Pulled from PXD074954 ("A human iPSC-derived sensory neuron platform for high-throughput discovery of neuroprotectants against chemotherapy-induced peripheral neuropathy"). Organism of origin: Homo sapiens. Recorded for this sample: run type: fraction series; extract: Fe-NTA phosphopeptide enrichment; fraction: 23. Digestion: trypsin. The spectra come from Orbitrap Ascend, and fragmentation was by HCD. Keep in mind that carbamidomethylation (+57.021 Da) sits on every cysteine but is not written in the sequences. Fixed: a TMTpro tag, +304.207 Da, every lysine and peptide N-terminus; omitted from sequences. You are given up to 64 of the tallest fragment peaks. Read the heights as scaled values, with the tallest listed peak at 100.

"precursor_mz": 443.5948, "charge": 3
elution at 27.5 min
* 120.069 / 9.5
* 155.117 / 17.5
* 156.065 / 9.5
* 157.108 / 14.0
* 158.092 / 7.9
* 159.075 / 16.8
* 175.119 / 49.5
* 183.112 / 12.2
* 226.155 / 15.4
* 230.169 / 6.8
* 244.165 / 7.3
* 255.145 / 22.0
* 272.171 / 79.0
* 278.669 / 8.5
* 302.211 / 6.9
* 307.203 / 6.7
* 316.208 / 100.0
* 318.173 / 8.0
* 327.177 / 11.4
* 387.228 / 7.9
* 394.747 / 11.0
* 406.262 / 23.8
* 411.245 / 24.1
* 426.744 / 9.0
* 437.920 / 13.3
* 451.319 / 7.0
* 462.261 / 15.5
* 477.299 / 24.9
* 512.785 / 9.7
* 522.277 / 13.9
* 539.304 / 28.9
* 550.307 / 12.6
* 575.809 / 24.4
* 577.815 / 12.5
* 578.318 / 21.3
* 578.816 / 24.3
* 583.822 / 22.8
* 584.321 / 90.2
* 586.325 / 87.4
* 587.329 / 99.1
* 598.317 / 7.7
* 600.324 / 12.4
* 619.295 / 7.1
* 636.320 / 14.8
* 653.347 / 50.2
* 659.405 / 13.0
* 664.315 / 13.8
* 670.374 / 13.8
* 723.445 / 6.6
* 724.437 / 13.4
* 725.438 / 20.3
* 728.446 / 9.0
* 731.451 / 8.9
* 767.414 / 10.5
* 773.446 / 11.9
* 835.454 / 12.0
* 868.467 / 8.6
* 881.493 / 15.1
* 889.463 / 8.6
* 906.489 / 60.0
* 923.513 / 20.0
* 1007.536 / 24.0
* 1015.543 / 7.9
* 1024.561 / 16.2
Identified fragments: 272.171 = y2+; 906.489 = y8-NH3+; 653.347 = y5-NH3+; 175.119 = y1+; 539.304 = y4-NH3+; 477.299 = b2+; 411.245 = y3-NH3+; 406.262 = b1+; 255.145 = y2-NH3+; 923.513 = y8+; 462.261 = y8++; 157.108 = y1-H2O+; 670.374 = y5+; 437.920 = parent-NH3+++; 659.405 = b4+; 835.454 = y7-NH3+; 773.446 = b5+; 327.177 = y5-NH3++; 426.744 = y7++; 278.669 = y4++; 158.092 = y1-NH3+
Best match: TAS[Dehydrated]LNQRPR (fairly high)
Mods: dehydration on S3
Formula: C50[13C]7H98N18[15N]2O16
Monoisotopic mass: 1327.7645 Da
Mass error: -1.5 ppm
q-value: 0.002
Protein: Abl interactor 1 (ABI1, Q8IZP0)
Protein positions: 229-237